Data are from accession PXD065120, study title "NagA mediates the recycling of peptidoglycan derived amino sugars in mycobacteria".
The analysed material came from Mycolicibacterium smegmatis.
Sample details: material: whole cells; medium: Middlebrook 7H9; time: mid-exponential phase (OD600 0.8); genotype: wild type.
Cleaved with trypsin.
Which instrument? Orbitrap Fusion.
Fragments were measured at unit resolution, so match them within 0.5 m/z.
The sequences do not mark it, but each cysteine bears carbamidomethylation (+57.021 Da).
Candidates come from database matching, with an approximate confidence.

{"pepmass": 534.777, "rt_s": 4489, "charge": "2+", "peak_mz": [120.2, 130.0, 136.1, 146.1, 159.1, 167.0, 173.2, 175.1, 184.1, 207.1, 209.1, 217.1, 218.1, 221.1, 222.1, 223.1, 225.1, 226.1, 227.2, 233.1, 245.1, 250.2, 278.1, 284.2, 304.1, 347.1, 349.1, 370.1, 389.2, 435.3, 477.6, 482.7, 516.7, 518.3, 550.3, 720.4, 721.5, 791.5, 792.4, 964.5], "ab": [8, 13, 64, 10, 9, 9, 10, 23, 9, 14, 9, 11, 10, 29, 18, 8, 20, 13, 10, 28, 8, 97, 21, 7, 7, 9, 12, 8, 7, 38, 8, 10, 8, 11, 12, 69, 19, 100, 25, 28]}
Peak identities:
- y1, 175.1
- y3, 435.3
- y4, 550.3
- y6, 720.4
- y7, 791.5
- y8²⁺, 477.6
- b2, 278.1
- b3, 349.1
- b4-NH3, 389.2
- a2, 250.2
- immonium F, 120.2
- immonium Y, 136.1
- y6 iso1, 721.5
- y7 iso1, 792.4
Best match: NYAGLDFLR, 99%
Chemical formula: C49H73N13O14
Theoretical neutral mass: 1067.5400 Da
Intensity explained: 61%
Bonds covered: 6 of 8
Order not shown by the fragments: G4-L5, F7-L8